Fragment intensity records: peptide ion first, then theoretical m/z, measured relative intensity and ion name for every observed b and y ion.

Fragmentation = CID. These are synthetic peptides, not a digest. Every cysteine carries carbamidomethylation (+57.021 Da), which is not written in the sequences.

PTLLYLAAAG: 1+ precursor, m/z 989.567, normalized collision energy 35
MZ=588.339|INT=4 b5
MZ=701.423|INT=10 b6
MZ=772.460|INT=24 b7
MZ=843.497|INT=58 b8
MZ=914.535|INT=100 b9

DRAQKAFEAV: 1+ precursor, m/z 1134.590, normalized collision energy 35
MZ=599.326|INT=3 b5
MZ=664.366|INT=1 y6
MZ=670.363|INT=1 b6
MZ=817.432|INT=3 b7
MZ=863.462|INT=3 y8
MZ=946.474|INT=31 b8
MZ=1017.511|INT=8 b9
MZ=1019.563|INT=100 y9

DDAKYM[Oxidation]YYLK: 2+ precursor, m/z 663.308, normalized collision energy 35
MZ=231.061|INT=2 b2
MZ=260.197|INT=2 y2
MZ=302.098|INT=1 b3
MZ=423.260|INT=3 y3
MZ=430.193|INT=2 b4
MZ=512.762|INT=11 y7++
MZ=533.713|INT=1 b8++
MZ=548.281|INT=100 y8++
MZ=586.324|INT=5 y4
MZ=593.257|INT=4 b5
MZ=605.794|INT=28 y9++
MZ=733.359|INT=9 y5
MZ=740.292|INT=2 b6
MZ=896.422|INT=35 y6
MZ=903.355|INT=3 b7
MZ=1024.517|INT=4 y7
MZ=1066.419|INT=5 b8
MZ=1179.503|INT=8 b9

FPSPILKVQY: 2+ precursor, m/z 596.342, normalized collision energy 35
MZ=182.081|INT=9 y1
MZ=245.128|INT=24 b2
MZ=310.140|INT=8 y2
MZ=332.160|INT=36 b3
MZ=382.239|INT=4 y6++
MZ=392.242|INT=1 b7++
MZ=409.208|INT=6 y3
MZ=430.766|INT=48 y7++
MZ=441.776|INT=2 b8++
MZ=474.282|INT=62 y8++
MZ=505.805|INT=45 b9++
MZ=522.808|INT=67 y9++
MZ=537.303|INT=26 y4
MZ=542.297|INT=11 b5
MZ=650.387|INT=46 y5
MZ=655.381|INT=26 b6
MZ=763.471|INT=19 y6
MZ=783.476|INT=15 b7
MZ=860.524|INT=100 y7
MZ=882.545|INT=16 b8
MZ=947.556|INT=60 y8
MZ=1010.603|INT=22 b9
MZ=1044.609|INT=4 y9

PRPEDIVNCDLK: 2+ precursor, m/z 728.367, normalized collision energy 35
MZ=254.161|INT=17 b2
MZ=260.197|INT=19 y2
MZ=375.224|INT=3 y3
MZ=461.243|INT=2 b8++
MZ=480.257|INT=9 b4
MZ=488.742|INT=3 y8++
MZ=535.254|INT=8 y4
MZ=541.258|INT=4 b9++
MZ=553.263|INT=5 y9++
MZ=595.283|INT=63 b5
MZ=598.772|INT=44 b10++
MZ=601.790|INT=3 y10++
MZ=649.297|INT=18 y5
MZ=655.314|INT=11 b11++
MZ=679.840|INT=11 y11++
MZ=708.367|INT=17 b6
MZ=748.366|INT=8 y6
MZ=807.436|INT=31 b7
MZ=861.450|INT=48 y7
MZ=921.479|INT=16 b8
MZ=976.477|INT=11 y8
MZ=1081.510|INT=3 b9
MZ=1196.536|INT=100 b10
MZ=1202.572|INT=44 y10
MZ=1309.620|INT=27 b11

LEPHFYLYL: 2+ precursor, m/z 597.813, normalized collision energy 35
MZ=243.134|INT=17 b2
MZ=295.165|INT=40 y2
MZ=408.249|INT=5 y3
MZ=450.734|INT=4 b7++
MZ=477.246|INT=11 b4
MZ=532.266|INT=100 b8++
MZ=541.271|INT=9 y8++
MZ=571.313|INT=6 y4
MZ=624.314|INT=7 b5
MZ=718.381|INT=3 y5
MZ=787.377|INT=19 b6
MZ=855.440|INT=1 y6
MZ=900.461|INT=73 b7
MZ=952.493|INT=54 y7
MZ=1063.525|INT=47 b8
MZ=1081.535|INT=2 y8

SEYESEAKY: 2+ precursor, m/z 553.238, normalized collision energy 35
MZ=182.081|INT=36 y1
MZ=217.082|INT=37 b2
MZ=310.176|INT=17 y2
MZ=363.669|INT=2 y6++
MZ=380.145|INT=17 b3
MZ=381.213|INT=23 y3
MZ=445.201|INT=25 y7++
MZ=462.701|INT=49 b8++
MZ=509.188|INT=21 b4
MZ=510.256|INT=18 y4
MZ=596.220|INT=4 b5
MZ=597.288|INT=33 y5
MZ=725.262|INT=11 b6
MZ=726.330|INT=30 y6
MZ=796.300|INT=36 b7
MZ=889.394|INT=100 y7
MZ=924.395|INT=49 b8

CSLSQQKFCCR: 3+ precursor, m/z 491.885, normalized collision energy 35
MZ=175.119|INT=3 y1
MZ=248.070|INT=8 b2
MZ=321.628|INT=3 y4++
MZ=335.150|INT=2 y2
MZ=361.154|INT=7 b3
MZ=385.675|INT=7 y5++
MZ=416.703|INT=1 b7++
MZ=448.186|INT=3 b4
MZ=449.705|INT=11 y6++
MZ=495.180|INT=1 y3
MZ=513.734|INT=4 y7++
MZ=557.250|INT=49 y8++
MZ=613.792|INT=100 y9++
MZ=642.249|INT=14 y4
MZ=657.308|INT=32 y10++
MZ=704.303|INT=2 b6
MZ=770.344|INT=2 y5

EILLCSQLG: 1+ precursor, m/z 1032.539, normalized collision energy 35
MZ=356.218|INT=1 b3
MZ=469.302|INT=2 b4
MZ=564.245|INT=8 y5
MZ=629.333|INT=7 b5
MZ=677.329|INT=7 y6
MZ=716.365|INT=5 b6
MZ=790.413|INT=8 y7
MZ=844.423|INT=43 b7
MZ=957.507|INT=100 b8

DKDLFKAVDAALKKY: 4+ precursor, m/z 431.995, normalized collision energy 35
MZ=182.081|INT=3 y1
MZ=244.129|INT=4 b2
MZ=276.181|INT=6 y4++
MZ=310.176|INT=5 y2
MZ=311.700|INT=5 y5++
MZ=326.859|INT=3 y9+++
MZ=347.218|INT=100 y6++
MZ=359.156|INT=12 b3
MZ=369.557|INT=6 y10+++
MZ=374.205|INT=1 b6++
MZ=404.732|INT=10 y7++
MZ=409.724|INT=3 b7++
MZ=418.580|INT=5 y11+++
MZ=438.271|INT=4 y3
MZ=454.266|INT=11 y8++
MZ=456.275|INT=54 y12+++
MZ=459.258|INT=5 b8++
MZ=472.240|INT=6 b4
MZ=489.785|INT=25 y9++
MZ=494.617|INT=31 y13+++
MZ=515.300|INT=21 b14+++
MZ=516.772|INT=32 b9++
MZ=537.315|INT=5 y14+++
MZ=551.355|INT=11 y4
MZ=552.290|INT=11 b10++
MZ=553.832|INT=15 y10++
MZ=587.809|INT=4 b11++
MZ=619.309|INT=8 b5
MZ=622.392|INT=3 y5
MZ=627.366|INT=5 y11++
MZ=644.351|INT=5 b12++
MZ=693.429|INT=2 y6
MZ=708.398|INT=1 b13++
MZ=747.404|INT=2 b6
MZ=808.456|INT=2 y7

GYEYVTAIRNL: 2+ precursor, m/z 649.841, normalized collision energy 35
MZ=221.092|INT=6 b2
MZ=350.135|INT=7 b3
MZ=402.246|INT=47 y3
MZ=475.277|INT=2 y8++
MZ=513.198|INT=14 b4
MZ=515.330|INT=56 y4
MZ=539.798|INT=7 y9++
MZ=584.293|INT=13 b10++
MZ=586.367|INT=40 y5
MZ=612.266|INT=54 b5
MZ=621.330|INT=3 y10++
MZ=687.415|INT=100 y6
MZ=713.314|INT=24 b6
MZ=784.351|INT=30 b7
MZ=786.483|INT=39 y7
MZ=897.435|INT=34 b8
MZ=949.547|INT=30 y8
MZ=1078.589|INT=4 y9

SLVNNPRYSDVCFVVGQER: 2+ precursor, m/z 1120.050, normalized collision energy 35
MZ=414.235|INT=1 b4
MZ=489.242|INT=5 y4
MZ=528.278|INT=2 b5
MZ=588.310|INT=5 y5
MZ=687.378|INT=4 y6
MZ=703.330|INT=1 b12++
MZ=776.864|INT=1 b13++
MZ=781.432|INT=5 b7
MZ=834.447|INT=7 y7
MZ=856.415|INT=24 y14++
MZ=913.436|INT=4 y15++
MZ=944.495|INT=2 b8
MZ=970.458|INT=3 y16++
MZ=994.477|INT=10 y8
MZ=1019.992|INT=1 y17++
MZ=1031.527|INT=3 b9
MZ=1032.994|INT=3 b18++
MZ=1076.534|INT=12 y18++
MZ=1093.546|INT=100 y9
MZ=1146.554|INT=78 b10
MZ=1208.573|INT=5 y10
MZ=1245.622|INT=4 b11
MZ=1295.605|INT=9 y11
MZ=1405.653|INT=2 b12
MZ=1458.668|INT=12 y12
MZ=1552.721|INT=4 b13
MZ=1651.790|INT=9 b14
MZ=1750.858|INT=8 b15
MZ=1807.880|INT=2 b16

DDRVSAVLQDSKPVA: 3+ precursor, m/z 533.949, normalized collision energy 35
MZ=286.176|INT=12 y3
MZ=372.698|INT=19 y7++
MZ=387.162|INT=7 b3
MZ=414.271|INT=16 y4
MZ=428.730|INT=33 b8++
MZ=429.240|INT=37 y8++
MZ=478.774|INT=7 y9++
MZ=486.231|INT=4 b4
MZ=492.759|INT=42 b9++
MZ=501.303|INT=23 y5
MZ=514.293|INT=7 y10++
MZ=550.273|INT=12 b10++
MZ=557.809|INT=2 y11++
MZ=573.263|INT=9 b5
MZ=593.789|INT=12 b11++
MZ=616.330|INT=33 y6
MZ=644.300|INT=11 b6
MZ=657.836|INT=58 b12++
MZ=685.394|INT=4 y13++
MZ=706.362|INT=9 b13++
MZ=742.907|INT=4 y14++
MZ=743.368|INT=39 b7
MZ=744.389|INT=40 y7
MZ=755.897|INT=100 b14++
MZ=856.452|INT=16 b8
MZ=857.473|INT=9 y8
MZ=1186.570|INT=2 b11

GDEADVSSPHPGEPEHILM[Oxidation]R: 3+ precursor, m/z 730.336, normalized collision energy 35
MZ=302.098|INT=2 b3
MZ=343.194|INT=1 y5++
MZ=373.135|INT=4 b4
MZ=435.238|INT=1 y3
MZ=456.242|INT=3 y7++
MZ=488.162|INT=5 b5
MZ=548.323|INT=1 y4
MZ=549.274|INT=1 y9++
MZ=587.231|INT=15 b6
MZ=597.800|INT=15 y10++
MZ=666.330|INT=15 y11++
MZ=674.263|INT=5 b7
MZ=685.381|INT=2 y5
MZ=714.856|INT=19 y12++
MZ=758.372|INT=14 y13++
MZ=761.295|INT=3 b8
MZ=801.888|INT=100 y14++
MZ=821.342|INT=2 b16++
MZ=851.422|INT=36 y15++
MZ=877.884|INT=2 b17++
MZ=908.936|INT=48 y16++
MZ=911.477|INT=3 y7
MZ=944.455|INT=20 y17++
MZ=995.406|INT=3 b10
MZ=1008.976|INT=4 y18++
MZ=1194.594|INT=3 y10
MZ=1278.523|INT=1 b13